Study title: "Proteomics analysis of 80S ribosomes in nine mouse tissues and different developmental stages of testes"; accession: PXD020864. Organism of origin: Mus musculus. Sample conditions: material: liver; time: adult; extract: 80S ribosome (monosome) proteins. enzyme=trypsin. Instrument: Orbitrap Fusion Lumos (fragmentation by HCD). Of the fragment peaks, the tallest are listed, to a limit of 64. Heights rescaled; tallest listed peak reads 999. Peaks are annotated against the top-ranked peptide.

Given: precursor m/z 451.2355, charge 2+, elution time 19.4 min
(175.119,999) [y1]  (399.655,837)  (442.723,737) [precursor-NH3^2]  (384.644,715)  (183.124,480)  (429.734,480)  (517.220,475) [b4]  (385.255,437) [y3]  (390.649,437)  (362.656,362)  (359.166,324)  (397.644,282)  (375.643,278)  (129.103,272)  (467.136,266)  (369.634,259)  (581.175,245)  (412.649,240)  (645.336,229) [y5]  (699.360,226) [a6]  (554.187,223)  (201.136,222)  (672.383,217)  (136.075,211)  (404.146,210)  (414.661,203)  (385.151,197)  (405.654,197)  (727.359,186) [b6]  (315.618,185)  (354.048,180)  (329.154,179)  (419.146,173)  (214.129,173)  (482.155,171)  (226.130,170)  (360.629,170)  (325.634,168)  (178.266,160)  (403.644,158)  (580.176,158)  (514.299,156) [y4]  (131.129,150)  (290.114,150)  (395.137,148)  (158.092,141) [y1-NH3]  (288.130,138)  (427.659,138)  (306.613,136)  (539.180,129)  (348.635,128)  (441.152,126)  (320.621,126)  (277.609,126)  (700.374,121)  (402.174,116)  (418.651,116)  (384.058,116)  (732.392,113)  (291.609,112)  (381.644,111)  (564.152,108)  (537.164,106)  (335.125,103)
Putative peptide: (+43.01)-GRMEPIR (likely)